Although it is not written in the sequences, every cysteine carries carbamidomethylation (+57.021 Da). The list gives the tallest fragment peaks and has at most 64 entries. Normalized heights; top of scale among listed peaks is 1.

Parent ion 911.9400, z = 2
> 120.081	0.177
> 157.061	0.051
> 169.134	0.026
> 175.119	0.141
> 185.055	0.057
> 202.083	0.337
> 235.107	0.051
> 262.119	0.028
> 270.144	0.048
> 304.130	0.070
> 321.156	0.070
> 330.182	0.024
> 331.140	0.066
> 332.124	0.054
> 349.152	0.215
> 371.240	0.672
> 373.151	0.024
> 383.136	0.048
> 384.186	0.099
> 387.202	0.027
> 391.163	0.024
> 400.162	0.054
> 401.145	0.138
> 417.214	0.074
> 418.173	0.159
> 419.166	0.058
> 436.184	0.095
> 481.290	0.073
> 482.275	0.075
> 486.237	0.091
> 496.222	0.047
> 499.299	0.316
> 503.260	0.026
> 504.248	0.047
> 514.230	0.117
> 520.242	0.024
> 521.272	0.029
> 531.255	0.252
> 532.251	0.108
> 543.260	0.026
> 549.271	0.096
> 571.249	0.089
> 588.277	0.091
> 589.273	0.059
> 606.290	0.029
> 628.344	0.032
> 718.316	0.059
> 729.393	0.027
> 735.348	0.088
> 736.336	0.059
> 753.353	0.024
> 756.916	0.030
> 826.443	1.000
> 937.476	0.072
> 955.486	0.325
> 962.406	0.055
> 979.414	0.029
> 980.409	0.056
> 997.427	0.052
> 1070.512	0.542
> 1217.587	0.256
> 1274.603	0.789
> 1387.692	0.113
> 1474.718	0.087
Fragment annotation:
mz,ion
175.119,y_1 +R
371.240,y_3 +PV
499.299,y_4 +Q
628.344,y_5 +E
729.393,y_6 +T
826.443,y_7 +P
955.486,y_8 +E
1070.512,y_9 +D
1217.587,y_10 +F
1274.603,y_11 +G
1387.692,y_12 +L
1474.718,y_13 +S
202.083,b_2 +SN
349.152,b_3 +F
436.184,b_4 +S
549.271,b_5 +L
606.290,b_6 +G
753.353,b_7 +F
997.427,b_9 +DE
481.290,y_4-H2O
482.275,y_4-NH3
937.476,y_8-H2O
185.055,b_2-NH3
331.140,b_3-H2O
332.124,b_3-NH3
418.173,b_4-H2O
531.255,b_5-H2O
588.277,b_6-H2O
735.348,b_7-H2O
736.336,b_7-NH3
979.414,b_9-H2O
980.409,b_9-NH3
321.156,a_3
521.272,a_5
235.107,FS internal
262.119,NF internal
120.081,imm. F
Match: SNFSLGFDEPTEQPVR (90%)
Calculated monoisotopic mass: 1821.8533 Da | Matched intensity: 81% | Residues the ladder does not order: S1-N2, P14-V15

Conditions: This one is from Homo sapiens. Fragmentation method: HCD.